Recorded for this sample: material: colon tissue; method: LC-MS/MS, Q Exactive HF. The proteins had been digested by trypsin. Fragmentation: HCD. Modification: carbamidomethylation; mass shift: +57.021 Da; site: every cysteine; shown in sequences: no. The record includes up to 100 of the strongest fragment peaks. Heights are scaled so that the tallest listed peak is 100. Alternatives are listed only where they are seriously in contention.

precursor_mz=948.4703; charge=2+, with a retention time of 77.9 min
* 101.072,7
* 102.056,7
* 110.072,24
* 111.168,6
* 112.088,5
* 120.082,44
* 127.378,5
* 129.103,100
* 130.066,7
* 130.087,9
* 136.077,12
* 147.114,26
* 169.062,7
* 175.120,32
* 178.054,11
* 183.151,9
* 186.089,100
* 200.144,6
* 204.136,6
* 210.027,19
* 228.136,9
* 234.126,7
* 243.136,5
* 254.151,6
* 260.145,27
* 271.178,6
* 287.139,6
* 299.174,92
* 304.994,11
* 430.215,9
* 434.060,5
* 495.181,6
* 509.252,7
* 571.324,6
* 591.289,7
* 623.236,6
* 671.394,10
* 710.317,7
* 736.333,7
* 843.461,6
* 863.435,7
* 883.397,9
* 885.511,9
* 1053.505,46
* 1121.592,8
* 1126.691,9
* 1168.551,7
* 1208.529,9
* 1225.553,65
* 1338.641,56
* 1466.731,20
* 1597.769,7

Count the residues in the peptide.
16 residues long.

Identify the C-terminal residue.
Arginine (R)

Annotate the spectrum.
- 175.120: y1
- 495.181: y3
- 736.333: y5
- 883.397: y6
- 1053.505: y8
- 1225.553: y10
- 1338.641: y11
- 1466.731: y12
- 1597.769: y13
- 186.089: b2
- 299.174: b3
- 430.215: b4
- 671.394: b6
- 1208.529: y10-NH3
- 169.062: b2-NH3
- 271.178: a3
- 228.136: int NI
- 260.145: int MK
- 101.072: immonium Q
- 112.088: immonium R-NH3
- 120.082: immonium F

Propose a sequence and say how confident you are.
ANIMKLGDGLFLQCCR (confident, 99%)